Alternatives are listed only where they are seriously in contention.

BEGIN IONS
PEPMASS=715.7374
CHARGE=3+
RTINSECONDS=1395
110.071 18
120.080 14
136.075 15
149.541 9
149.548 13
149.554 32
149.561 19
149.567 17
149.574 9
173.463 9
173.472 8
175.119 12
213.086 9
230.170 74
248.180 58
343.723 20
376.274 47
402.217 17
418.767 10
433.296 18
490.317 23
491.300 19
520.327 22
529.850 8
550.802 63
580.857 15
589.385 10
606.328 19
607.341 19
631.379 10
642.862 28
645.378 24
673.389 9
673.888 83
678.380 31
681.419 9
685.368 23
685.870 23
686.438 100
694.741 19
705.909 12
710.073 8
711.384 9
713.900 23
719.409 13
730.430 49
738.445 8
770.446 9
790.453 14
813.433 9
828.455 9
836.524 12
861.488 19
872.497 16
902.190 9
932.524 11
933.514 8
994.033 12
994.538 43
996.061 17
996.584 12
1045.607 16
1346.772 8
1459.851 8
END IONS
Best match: [TMT6plex]-GDK[TMT6plex]PEDIAAAIDDK[TMT6plex]
Estimated probability: 0.99
Modified residues: a TMT 6/10/11-plex tag on the N-terminus, a TMT 6/10/11-plex tag on K3 and a TMT 6/10/11-plex tag on K14
Formula: C85[13C]12H160N19[15N]3O31
Matched intensity: 33%
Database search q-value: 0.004
Taxon: Chaetomium thermophilum
Measured neutral mass: 2144.190 Da
Specificity: one end was not made by the enzyme
Order not shown by the fragments: G1-D2, K3-D6
Peak annotations: 376.274 = y1 | 491.300 = y2 | 606.328 = y3 | 719.409 = y4 | 790.453 = y5 | 861.488 = y6 | 932.524 = y7 | 1045.607 = y8 | 872.497 = y12^2+ | 402.217 = b2 | 550.802 = b6^2+ | 607.341 = b7^2+ | 642.862 = b8^2+ | 678.380 = b9^2+ | 713.900 = b10^2+ | 770.446 = b11^2+ | 230.170 = tag ion

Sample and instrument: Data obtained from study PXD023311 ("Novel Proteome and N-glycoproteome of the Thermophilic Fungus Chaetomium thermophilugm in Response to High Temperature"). Organism: Thermochaetoides thermophila. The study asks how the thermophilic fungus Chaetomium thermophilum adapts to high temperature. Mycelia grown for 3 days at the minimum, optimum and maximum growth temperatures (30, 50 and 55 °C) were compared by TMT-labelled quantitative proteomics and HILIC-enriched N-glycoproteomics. Sample details: strain: CGMCC 3.17990; material: mycelium; medium: CCM medium; time: 3 days growth; temperature: 30, 50 and 55 °C mixed in one TMT set; fraction: 6. The enzyme used for digestion was trypsin. Fragment spectra were generated by HCD and measured on Q Exactive Plus.